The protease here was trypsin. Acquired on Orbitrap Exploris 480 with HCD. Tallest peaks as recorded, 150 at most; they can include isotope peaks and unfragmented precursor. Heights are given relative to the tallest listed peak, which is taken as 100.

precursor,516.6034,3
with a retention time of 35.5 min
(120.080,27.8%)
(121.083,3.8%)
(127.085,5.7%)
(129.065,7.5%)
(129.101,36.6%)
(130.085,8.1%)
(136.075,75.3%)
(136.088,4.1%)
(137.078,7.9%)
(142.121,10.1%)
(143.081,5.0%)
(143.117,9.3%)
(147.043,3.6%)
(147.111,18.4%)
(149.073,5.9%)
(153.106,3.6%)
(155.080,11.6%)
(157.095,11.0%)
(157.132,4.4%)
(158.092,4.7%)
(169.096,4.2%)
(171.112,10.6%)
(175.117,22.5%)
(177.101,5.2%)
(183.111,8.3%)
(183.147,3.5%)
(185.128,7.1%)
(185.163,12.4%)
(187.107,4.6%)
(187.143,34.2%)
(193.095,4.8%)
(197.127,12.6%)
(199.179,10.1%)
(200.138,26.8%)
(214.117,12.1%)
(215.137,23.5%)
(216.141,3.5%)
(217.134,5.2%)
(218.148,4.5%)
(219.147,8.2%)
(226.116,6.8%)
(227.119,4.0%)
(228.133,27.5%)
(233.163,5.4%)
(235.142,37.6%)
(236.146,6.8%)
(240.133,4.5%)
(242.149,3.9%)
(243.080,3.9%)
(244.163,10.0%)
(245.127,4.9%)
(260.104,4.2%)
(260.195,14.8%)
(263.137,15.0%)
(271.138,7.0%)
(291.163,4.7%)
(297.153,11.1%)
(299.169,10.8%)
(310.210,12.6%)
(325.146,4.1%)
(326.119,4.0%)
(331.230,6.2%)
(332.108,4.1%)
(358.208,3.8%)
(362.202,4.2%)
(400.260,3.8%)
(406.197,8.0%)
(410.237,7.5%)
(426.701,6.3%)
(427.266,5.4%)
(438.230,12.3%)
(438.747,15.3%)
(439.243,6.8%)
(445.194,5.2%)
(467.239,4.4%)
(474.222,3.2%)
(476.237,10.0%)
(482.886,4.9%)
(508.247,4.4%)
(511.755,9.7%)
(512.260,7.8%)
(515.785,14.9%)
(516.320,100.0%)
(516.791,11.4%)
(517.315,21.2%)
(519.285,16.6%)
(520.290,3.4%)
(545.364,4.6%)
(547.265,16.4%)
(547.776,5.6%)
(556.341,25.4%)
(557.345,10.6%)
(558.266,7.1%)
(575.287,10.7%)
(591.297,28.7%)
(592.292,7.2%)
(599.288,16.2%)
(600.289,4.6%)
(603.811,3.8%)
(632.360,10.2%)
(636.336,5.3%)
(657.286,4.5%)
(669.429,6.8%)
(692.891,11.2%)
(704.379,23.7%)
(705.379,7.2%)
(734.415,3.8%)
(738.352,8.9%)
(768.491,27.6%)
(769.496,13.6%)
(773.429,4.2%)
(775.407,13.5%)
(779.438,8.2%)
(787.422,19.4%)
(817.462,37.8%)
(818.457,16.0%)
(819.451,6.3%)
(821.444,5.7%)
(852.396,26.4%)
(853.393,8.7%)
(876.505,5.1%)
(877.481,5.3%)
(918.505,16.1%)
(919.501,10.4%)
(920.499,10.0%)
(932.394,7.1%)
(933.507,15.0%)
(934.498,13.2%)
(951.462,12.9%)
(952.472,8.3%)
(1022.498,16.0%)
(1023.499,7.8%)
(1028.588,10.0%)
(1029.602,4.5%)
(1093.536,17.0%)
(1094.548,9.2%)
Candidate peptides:
1. AGVNLAAVNYHFGSK (confidence 99%)
Monoisotopic mass: 1546.7892 Da; Precursor error: -0.6 ppm; Intensity explained: 30%; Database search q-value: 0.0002; Order taken from the database: A1-G2, G13-S14
Ions assigned:
120.080,Imm-F
121.083,Imm-F+i
129.065,b2
129.101,y1-H2O
130.085,y1-NH3
136.075,Imm-Y
137.078,Imm-Y+i
147.111,y1
200.138,a3
228.133,b3
242.149,internal AAV
271.138,internal GVN
291.163,y3
299.169,internal NLA
325.146,b4-NH3
426.701,y7²⁺
438.230,y4
476.237,y8²⁺
511.755,y9²⁺
512.260,y9²⁺+i
547.265,y10²⁺
558.266,y5-NH3
575.287,y5
603.811,y11²⁺
738.352,y6
852.396,y7
853.393,y7+i
951.462,y8
952.472,y8+i
1022.498,y9
1023.499,y9+i
1093.536,y10
1094.548,y10+i